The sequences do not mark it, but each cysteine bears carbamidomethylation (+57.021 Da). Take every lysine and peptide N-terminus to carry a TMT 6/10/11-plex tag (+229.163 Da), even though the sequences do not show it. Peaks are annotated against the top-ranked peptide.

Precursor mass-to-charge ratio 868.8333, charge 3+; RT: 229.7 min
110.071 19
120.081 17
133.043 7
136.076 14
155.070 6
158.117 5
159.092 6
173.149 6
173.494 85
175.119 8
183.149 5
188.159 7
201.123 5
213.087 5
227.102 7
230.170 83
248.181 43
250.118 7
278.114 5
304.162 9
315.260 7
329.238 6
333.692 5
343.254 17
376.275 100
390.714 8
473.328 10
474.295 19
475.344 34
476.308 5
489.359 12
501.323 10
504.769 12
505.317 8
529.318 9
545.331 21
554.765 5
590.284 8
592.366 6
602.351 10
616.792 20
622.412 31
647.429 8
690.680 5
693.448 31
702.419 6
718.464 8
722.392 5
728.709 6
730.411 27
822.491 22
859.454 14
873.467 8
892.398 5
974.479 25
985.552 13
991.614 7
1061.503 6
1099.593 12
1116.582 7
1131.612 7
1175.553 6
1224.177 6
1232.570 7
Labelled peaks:
376.275,y1 +K
505.317,y2 +E
991.614,y4 +KE
1131.612,y17(2+)
343.254,b1 +L
501.323,b3 +TG
873.467,b6 +WAD
1116.582,b9 +VSG
315.260,a1
473.328,a3
159.092,immonium W
230.170,cleaved tag
Candidate: LTGWADVSGALAELKEEK (fairly high)
Formula: C109[13C]12H197N24[15N]3O35 | Error: +0.1 ppm | Bond coverage: 7 of 17 | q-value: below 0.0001 | Observed mass: 2603.478 Da
Apparently also in the isolation window: LMAGQEDSNGCINYEAFVK (3+, m/z 868.76): b2 474.295, y2 475.344, b3 545.331, b4 602.351, y3 622.412, y4 693.448, b5 730.411, y5 822.491, b6 859.454, b7 974.479, y6 985.552, y7 1099.593, b9 1175.553, b10 1232.570

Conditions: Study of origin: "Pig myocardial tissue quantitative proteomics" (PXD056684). Sampled organism(s): Sus scrofa domesticus. Sample conditions: strain: Large White; material: myocardial tissue. Proteolysis: trypsin. MS instrument: Orbitrap Fusion | fragmentation: HCD.